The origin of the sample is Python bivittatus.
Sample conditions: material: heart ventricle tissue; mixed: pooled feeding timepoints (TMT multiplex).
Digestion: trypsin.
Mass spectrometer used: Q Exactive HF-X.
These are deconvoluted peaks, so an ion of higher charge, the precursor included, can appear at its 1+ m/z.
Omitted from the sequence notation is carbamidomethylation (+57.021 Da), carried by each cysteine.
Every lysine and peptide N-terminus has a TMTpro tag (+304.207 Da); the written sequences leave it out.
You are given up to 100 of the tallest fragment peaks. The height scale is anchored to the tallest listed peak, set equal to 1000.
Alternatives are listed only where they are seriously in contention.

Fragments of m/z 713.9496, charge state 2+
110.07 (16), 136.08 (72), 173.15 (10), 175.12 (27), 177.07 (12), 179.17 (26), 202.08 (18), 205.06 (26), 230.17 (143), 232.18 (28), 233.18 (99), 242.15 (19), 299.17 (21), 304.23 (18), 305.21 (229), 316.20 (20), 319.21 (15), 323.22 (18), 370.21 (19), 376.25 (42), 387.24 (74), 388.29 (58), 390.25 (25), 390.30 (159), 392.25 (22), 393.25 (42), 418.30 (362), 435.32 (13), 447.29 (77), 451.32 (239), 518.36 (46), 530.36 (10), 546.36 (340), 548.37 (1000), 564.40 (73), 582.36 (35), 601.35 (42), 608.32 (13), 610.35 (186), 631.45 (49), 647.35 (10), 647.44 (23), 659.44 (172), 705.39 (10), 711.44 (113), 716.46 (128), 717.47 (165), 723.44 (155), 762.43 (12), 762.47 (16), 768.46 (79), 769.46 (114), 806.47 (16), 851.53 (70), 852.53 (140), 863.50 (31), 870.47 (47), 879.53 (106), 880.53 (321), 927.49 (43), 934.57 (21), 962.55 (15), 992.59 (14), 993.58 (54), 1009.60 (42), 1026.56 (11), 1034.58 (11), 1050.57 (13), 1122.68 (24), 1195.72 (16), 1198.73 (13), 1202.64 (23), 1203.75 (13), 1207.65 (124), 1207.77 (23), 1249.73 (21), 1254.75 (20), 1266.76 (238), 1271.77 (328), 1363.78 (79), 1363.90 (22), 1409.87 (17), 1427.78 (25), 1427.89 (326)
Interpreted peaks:
y(1) 451.32
y(2) 548.37
y(3) 711.44
y(4) 768.46
y(6) 1009.60
b(1) 418.30
b(2) 546.36
b(3) 659.44
b(4) 716.46
b(5) 879.53
y(2)-18 530.36
a(1) 390.30
a(2) 518.36
a(3) 631.45
a(5) 851.53
internal-QL 242.15
internal-QLG 299.17
imm(Y) 136.08
intact tag 305.21
Likeliest peptide: LQLGYPK
How sure: confident
Molecular formula: C55[13C]14H113N11[15N]4O16
Mass error: +0.4 ppm
Bond coverage: 6 of 6
Protein match: Hemopexin (HPX, A0A9F5J9N0)
Order not fixed by the main ion series: none